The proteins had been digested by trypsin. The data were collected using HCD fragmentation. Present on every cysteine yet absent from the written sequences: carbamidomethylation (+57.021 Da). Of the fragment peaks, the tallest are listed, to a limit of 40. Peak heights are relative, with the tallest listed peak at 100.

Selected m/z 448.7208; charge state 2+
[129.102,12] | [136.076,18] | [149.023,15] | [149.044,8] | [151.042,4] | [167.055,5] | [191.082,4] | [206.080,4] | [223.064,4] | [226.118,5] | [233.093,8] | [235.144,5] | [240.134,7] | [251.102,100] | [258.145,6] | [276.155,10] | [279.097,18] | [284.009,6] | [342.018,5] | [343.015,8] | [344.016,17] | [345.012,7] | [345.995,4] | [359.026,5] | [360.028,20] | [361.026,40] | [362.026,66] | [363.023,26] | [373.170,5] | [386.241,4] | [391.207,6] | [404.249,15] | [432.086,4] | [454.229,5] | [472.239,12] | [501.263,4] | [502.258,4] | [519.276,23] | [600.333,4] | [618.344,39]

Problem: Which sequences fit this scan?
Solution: DYVDKEK
Est. probability: 0.99

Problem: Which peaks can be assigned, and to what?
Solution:
y1-H2O: 129.102
Imm-Y: 136.076
a2: 251.102
y2-H2O: 258.145
y2: 276.155
b2: 279.097
internal DKE: 373.170
y3-H2O: 386.241
y6²⁺: 391.207
y3: 404.249
internal VDKE: 472.239
y4-H2O: 501.263
y4: 519.276
y5-H2O: 600.333
y5: 618.344

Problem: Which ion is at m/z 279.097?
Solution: That's b2 at m/z 279.097, in other words the first 2 residues (DY), charge 1+.

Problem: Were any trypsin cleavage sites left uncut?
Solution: After K5; 1 in total.

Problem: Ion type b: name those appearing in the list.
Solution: b2.

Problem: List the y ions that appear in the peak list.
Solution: y2, y3, y4, y5 and y6.